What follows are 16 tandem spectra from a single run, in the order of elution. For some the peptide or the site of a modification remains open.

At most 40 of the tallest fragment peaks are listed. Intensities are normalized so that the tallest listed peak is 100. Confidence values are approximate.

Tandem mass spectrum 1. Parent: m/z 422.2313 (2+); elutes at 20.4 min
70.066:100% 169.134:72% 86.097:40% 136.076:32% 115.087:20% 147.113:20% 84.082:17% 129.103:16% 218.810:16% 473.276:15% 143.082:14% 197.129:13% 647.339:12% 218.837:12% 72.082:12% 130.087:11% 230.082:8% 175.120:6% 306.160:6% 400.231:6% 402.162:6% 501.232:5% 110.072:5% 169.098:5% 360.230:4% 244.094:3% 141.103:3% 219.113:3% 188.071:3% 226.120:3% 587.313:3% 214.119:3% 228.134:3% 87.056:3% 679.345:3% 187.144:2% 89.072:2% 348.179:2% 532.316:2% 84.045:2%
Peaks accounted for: no assignments
Peptide matches: unidentified

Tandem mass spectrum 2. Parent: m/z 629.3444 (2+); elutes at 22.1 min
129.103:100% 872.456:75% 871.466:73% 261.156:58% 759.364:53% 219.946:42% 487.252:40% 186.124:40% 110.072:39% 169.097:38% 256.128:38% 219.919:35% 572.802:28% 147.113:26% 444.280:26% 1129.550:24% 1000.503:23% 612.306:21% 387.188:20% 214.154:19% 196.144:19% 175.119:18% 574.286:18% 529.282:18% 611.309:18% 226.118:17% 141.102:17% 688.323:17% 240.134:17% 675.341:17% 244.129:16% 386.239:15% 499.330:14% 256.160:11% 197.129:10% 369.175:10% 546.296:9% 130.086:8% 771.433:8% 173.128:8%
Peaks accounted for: no assignments
Peptide matches: unassigned

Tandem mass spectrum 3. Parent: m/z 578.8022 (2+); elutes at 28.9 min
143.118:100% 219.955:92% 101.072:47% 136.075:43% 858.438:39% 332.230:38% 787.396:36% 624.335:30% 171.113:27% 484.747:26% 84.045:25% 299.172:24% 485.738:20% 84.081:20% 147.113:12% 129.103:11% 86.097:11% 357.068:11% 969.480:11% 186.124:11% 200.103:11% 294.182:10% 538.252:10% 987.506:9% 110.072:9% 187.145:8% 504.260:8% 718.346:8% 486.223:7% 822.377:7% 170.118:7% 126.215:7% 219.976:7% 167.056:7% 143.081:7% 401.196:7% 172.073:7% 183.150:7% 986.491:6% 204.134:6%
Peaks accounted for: 147.113 is y1; 332.230 is y2; 624.335 is y4; 787.396 is y5; 858.438 is y6; 986.491 is y7; 171.113 is b2; 299.172 is b3; 129.103 is y1-H2O; 484.747 is y7-H2O²⁺; 143.118 is a2; 200.103 is internal-QA; 84.045 is E-H2O immonium; 84.081 is K-NH3 immonium; 101.072 is Q immonium; 136.075 is Y immonium
Peptide matches: {"AVQAYYEK[Carbamidomethyl]K": "75%"}

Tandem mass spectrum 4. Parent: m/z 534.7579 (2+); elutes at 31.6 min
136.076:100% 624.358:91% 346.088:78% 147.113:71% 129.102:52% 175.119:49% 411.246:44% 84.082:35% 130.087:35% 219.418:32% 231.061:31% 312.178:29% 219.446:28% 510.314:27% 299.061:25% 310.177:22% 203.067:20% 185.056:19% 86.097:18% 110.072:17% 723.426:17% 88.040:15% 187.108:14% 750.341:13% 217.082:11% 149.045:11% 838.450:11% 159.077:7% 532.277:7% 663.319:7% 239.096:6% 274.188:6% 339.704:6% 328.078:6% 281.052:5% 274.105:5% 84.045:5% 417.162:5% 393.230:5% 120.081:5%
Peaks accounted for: 175.119 is y1; 312.178 is y2; 411.246 is y3; 510.314 is y4; 624.358 is y5; 723.426 is y6; 838.450 is y7; 231.061 is b2; 346.088 is b3; 328.078 is b3-H2O; 88.040 is a1; 203.067 is a2; 110.072 is H immonium
Peptide matches: {"DDDVNVVHR": "99%"}
Bonds covered: 7 of 8
From protein: Fat-body protein 1 (Fbp1, Q04691)

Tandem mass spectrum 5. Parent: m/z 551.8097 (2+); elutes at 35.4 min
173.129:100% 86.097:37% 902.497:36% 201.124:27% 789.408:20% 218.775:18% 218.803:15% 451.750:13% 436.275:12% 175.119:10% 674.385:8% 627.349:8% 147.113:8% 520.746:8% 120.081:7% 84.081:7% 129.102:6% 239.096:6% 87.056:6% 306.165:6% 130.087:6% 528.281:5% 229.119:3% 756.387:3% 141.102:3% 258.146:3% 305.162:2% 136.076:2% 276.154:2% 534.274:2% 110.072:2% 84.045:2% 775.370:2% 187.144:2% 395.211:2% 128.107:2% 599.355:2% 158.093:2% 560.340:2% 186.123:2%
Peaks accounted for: 147.113 is y1; 276.154 is y2; 560.340 is y4; 674.385 is y5; 789.408 is y6; 395.211 is y6²⁺; 902.497 is y7; 451.750 is y7²⁺; 201.124 is b2; 129.102 is y1-H2O; 130.087 is y1-NH3; 258.146 is y2-H2O; 173.129 is a2; 229.119 is internal-LD; 528.281 is internal-LDNK[Carbamidomethyl]; 84.045 is E-H2O immonium; 84.081 is K-NH3 immonium; 86.097 is L/I immonium; 87.056 is N immonium
Peptide matches: {"SILDNK[Carbamidomethyl]VEK": "75%"}

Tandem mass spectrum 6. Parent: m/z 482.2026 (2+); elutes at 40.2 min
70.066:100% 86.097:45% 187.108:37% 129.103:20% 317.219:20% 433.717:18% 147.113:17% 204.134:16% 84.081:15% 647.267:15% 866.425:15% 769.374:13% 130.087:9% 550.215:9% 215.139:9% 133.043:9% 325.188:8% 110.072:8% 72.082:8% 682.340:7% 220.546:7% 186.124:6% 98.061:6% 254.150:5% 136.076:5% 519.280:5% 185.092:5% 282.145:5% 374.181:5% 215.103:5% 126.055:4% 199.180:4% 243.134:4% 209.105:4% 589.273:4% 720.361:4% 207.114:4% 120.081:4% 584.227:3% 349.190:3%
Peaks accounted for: 374.181 is y3; 589.273 is y6; 215.103 is b2; 187.108 is a2; 72.082 is V immonium; 110.072 is H immonium; 120.081 is F immonium; 133.043 is C(cam) immonium
Peptide matches: {"DVC[Carbamidomethyl]SGAHAF": "50%"}

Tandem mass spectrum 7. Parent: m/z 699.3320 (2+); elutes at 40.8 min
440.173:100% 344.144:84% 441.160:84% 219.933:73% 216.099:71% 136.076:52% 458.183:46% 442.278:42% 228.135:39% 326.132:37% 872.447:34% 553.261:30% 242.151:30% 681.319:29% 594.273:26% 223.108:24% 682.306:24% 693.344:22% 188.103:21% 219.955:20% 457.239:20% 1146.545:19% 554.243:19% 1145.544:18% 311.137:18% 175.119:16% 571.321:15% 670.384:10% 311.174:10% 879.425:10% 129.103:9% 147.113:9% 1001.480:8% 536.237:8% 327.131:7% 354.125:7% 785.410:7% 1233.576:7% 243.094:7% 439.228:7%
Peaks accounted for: 175.119 is y1; 442.278 is y4; 571.321 is y5; 670.384 is y6; 785.410 is y7; 872.447 is y8; 1001.480 is y9; 1145.544 is y11; 223.108 is a2; 326.132 is internal-DVE-H2O; 344.144 is internal-DVE; 136.076 is Y immonium; 1146.545 is y11 isotope
Peptide matches: {"YSGSESDVEPGIR picked at isotope +2": "90%"}
Bonds covered: 8 of 12

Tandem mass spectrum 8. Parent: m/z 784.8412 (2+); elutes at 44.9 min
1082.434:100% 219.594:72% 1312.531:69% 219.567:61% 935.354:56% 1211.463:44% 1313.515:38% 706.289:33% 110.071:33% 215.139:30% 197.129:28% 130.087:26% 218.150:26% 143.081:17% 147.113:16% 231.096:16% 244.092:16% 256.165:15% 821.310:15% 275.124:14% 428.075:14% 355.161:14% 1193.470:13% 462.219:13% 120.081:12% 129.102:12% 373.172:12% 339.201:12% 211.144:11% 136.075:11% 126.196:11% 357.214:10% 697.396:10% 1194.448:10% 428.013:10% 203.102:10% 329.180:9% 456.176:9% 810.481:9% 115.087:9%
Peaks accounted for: 147.113 is y1; 218.150 is y2; 462.219 is y4; 706.289 is y6; 821.310 is y7; 935.354 is y8; 1082.434 is y9; 1211.463 is y10; 1312.531 is y11; 143.081 is b2; 256.165 is b3; 357.214 is b4; 129.102 is y1-H2O; 130.087 is y1-NH3; 329.180 is y3-H2O; 1193.470 is y10-H2O; 1194.448 is y10-NH3; 339.201 is b4-H2O; 115.087 is a2; 197.129 is internal-IT-H2O; 203.102 is internal-TE-CO; 215.139 is internal-IT; 231.096 is internal-TE; 120.081 is F immonium
Peptide matches: {"AAITEFNDDEDEAK picked at isotope +1": "99%"}
Bonds covered: 10 of 13
From protein: Igloo, isoform A (igl, Q7JPS2)

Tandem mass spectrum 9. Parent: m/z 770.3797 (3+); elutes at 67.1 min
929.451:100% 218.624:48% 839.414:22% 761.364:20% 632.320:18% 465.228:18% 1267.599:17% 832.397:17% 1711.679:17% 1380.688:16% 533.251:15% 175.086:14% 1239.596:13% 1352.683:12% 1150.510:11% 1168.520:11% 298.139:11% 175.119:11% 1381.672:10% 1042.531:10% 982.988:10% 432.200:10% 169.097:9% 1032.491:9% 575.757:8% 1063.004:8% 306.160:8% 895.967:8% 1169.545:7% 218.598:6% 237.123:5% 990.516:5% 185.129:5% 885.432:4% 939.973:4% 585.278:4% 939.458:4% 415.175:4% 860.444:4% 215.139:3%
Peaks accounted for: 175.119 is y1; 432.200 is y3; 533.251 is y4; 632.320 is y5; 761.364 is y6; 832.397 is y7; 929.451 is y8; 465.228 is y8²⁺; 1042.531 is y9; 839.414 is y16²⁺; 895.967 is y17²⁺; 982.988 is y19²⁺; 1063.004 is y20²⁺; 185.129 is b2; 1168.520 is b12; 1267.599 is b13; 1380.688 is b14; 415.175 is y3-NH3; 1150.510 is b12-H2O; 1239.596 is a13; 1352.683 is a14; 169.097 is internal-PA; 298.139 is internal-PAE
Peptide matches: {"LAC[Carbamidomethyl]SSLGGLEASVLPAEVTPC[Carbamidomethyl]R, carrying a sodium ion in place of a proton (+21.982 Da) at an undetermined site": "90%"}
From protein: Mitochondrial-processing peptidase subunit beta (UQCR-C1, Q9VFF0)

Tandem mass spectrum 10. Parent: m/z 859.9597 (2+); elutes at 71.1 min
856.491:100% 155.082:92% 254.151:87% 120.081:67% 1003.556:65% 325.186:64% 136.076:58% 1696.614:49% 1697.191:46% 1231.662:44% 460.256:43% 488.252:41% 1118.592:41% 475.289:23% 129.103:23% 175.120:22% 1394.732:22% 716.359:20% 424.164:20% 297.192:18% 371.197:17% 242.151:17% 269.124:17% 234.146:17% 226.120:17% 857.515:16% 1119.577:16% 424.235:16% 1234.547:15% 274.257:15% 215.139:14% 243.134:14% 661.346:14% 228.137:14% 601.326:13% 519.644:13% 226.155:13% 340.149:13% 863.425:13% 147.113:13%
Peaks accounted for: 147.113 is y1; 234.146 is y2; 475.289 is y4; 856.491 is y8; 1003.556 is y9; 1118.592 is y10; 1231.662 is y11; 1394.732 is y12; 155.082 is b2; 254.151 is b3; 325.186 is b4; 488.252 is b5; 601.326 is b6; 716.359 is b7; 863.425 is b8; 129.103 is y1-H2O; 226.155 is a3; 297.192 is a4; 460.256 is a5; 242.151 is internal-LQ; 269.124 is internal-PGN; 120.081 is F immonium; 136.076 is Y immonium
Peptide matches: {"PGVAYLDFPGNILQSK": "99%"}
Bonds covered: 10 of 15
From protein: 2-hydroxyacyl-CoA lyase (Hacl, Q7K3B7)

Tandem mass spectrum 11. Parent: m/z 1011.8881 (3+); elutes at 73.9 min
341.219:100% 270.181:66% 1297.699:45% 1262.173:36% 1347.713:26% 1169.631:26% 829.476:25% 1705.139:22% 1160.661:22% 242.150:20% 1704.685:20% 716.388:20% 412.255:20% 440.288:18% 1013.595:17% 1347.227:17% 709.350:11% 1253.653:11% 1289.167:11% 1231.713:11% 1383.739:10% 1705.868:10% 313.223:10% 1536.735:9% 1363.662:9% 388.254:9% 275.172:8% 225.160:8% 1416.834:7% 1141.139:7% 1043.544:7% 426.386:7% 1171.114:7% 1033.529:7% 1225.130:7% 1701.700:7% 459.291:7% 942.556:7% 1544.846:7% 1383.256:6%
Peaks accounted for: 275.172 is y3; 388.254 is y4; 459.291 is y5; 716.388 is y7; 829.476 is y8; 942.556 is y9; 1013.595 is y10; 1160.661 is y11; 1231.713 is y12; 1544.846 is y15; 1141.139 is y22²⁺; 1169.631 is y23²⁺; 1262.173 is y25²⁺; 1297.699 is y26²⁺; 1347.227 is y27²⁺; 270.181 is b3; 341.219 is b4; 440.288 is b5; 1225.130 is y24-NH3²⁺; 1253.653 is y25-NH3²⁺; 1289.167 is y26-NH3²⁺; 313.223 is a4; 242.150 is internal-AVA
Peptide matches: {"AVVAVAGQGAAASNHK[Carbamidomethyl]EALAFAILEQALGAK": "50%", "AVVAVAGQGAAASNH[Carbamidomethyl]KEALAFAILEQALGAK": "20%"}
Localization is not certain.

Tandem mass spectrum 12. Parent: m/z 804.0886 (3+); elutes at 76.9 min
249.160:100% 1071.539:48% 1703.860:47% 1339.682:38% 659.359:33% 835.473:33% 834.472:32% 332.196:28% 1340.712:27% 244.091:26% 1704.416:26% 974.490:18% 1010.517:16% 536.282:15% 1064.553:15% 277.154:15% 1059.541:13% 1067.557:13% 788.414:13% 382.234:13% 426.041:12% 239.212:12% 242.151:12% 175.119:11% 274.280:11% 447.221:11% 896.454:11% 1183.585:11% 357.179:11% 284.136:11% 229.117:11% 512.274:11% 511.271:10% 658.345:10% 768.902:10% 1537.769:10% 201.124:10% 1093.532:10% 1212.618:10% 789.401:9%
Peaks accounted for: 332.196 is y3; 447.221 is y4; 788.414 is y7; 974.490 is y8; 1071.539 is y9; 536.282 is y9²⁺; 1067.557 is y18²⁺; 277.154 is b2; 896.454 is b7; 1064.553 is b9; 1339.682 is b11; 201.124 is y2-NH3; 249.160 is a2; 242.151 is internal-LQ
Peptide matches: {"YLQDLLQPAFKPWELVDNAK with a sodium ion in place of a proton (+21.982 Da); the site is not settled": "40%"}

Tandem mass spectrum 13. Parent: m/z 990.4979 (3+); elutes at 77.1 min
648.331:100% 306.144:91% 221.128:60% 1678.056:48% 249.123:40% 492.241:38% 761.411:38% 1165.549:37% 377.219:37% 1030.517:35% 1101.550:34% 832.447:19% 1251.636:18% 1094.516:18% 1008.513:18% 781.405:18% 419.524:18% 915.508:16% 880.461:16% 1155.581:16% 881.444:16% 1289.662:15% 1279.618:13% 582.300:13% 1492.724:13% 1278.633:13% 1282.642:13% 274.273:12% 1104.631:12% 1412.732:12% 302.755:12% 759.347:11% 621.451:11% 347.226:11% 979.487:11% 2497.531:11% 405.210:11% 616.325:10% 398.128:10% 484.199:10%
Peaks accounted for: 492.241 is y4; 648.331 is y6; 761.411 is y7; 832.447 is y8; 979.487 is y9; 1094.516 is y10; 1165.549 is y11; 1278.633 is y12; 1282.642 is y23²⁺; 249.123 is b2; 306.144 is b3; 405.210 is b4; 1412.732 is b13; 1030.517 is y10-CH4SO; 1101.550 is y11-CH4SO; 221.128 is a2; 377.219 is a4; 582.300 is internal-PIAYH
Peptide matches: {"TFGVPIAYHQAVQFMLADM[Oxidation]AIGVETSR picked at isotope +1": "90%"}
Bonds covered: 12 of 26
From protein: Medium-chain specific acyl-CoA dehydrogenase, mitochondrial (Mcad, Q9VSA3)

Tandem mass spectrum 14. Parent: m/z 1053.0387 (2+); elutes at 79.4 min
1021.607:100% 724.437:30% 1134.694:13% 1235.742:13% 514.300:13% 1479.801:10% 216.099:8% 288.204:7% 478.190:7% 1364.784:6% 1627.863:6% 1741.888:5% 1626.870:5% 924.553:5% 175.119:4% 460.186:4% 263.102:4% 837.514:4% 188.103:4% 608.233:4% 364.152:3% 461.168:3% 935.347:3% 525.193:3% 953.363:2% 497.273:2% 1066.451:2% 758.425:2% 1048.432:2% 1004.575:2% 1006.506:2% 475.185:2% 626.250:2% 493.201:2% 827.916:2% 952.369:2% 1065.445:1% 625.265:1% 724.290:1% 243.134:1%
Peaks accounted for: 175.119 is y1; 288.204 is y2; 514.300 is y4; 724.437 is y6; 837.514 is y7; 924.553 is y8; 1021.607 is y9; 1134.694 is y10; 1235.742 is y11; 1364.784 is y12; 1479.801 is y13; 1626.870 is y14; 1741.888 is y15; 216.099 is b2; 478.190 is b4; 625.265 is b5; 497.273 is y4-NH3; 1004.575 is y9-NH3; 460.186 is b4-H2O; 461.168 is b4-NH3; 608.233 is b5-NH3; 952.369 is b8-H2O; 953.363 is b8-NH3; 1065.445 is b9-H2O; 1066.451 is b9-NH3; 188.103 is a2; 243.134 is internal-EL; 263.102 is internal-FD; 364.152 is internal-TFD; 1627.863 is y14 isotope
Peptide matches: {"NTFDFDETLPSLPLPELR picked at isotope +1": "99%"}
Bonds covered: 14 of 17
From protein: Carnitine O-octanoyltransferase, isoform A (CROT, Q9VB02)

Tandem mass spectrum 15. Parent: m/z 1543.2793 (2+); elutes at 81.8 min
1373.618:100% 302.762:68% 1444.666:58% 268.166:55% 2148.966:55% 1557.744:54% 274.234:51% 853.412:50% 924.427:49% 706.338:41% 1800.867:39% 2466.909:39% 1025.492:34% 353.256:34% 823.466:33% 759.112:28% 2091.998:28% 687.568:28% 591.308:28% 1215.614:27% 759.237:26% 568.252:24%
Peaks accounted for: 591.308 is y5; 706.338 is y6; 853.412 is y7; 924.427 is y8; 1025.492 is y9; 1373.618 is y12; 1444.666 is y13; 1557.744 is y14; 1800.867 is y16; 2091.998 is y18; 2148.966 is y19; 268.166 is b3; 823.466 is b9
Peptide matches: {"GPLINASAVLGYQGWLAGYQTAFDTQQSK picked at isotope +1": "90%"}
Bonds covered: 13 of 28
From protein: Voltage-dependent anion-selective channel (porin, Q94920)

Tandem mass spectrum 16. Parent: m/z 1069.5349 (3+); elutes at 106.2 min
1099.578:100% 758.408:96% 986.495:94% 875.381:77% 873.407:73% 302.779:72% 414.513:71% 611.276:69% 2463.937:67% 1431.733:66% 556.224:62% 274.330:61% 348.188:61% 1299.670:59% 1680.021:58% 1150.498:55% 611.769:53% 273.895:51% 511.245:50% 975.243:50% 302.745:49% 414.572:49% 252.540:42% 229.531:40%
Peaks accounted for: 348.188 is y3; 511.245 is y4; 873.407 is y7; 986.495 is y8; 1099.578 is y9; 556.224 is b5; 875.381 is b8; 1150.498 is b10
Peptide matches: {"PEEAETFAFQAEIAQLMSLIINTFYSNK picked at isotope +1": "90%"}
Bonds covered: 8 of 27
From protein: Heat shock protein 83 (Hsp83, P02828)

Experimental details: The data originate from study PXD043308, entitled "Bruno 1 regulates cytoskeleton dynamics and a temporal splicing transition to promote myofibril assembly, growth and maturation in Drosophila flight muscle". The sample was sourced from Drosophila melanogaster. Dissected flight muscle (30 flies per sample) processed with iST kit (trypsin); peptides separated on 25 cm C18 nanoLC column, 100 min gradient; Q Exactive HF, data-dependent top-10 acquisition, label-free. Protein digestion was performed with trypsin. Acquisition details: instrument Q Exactive HF, fragmentation HCD.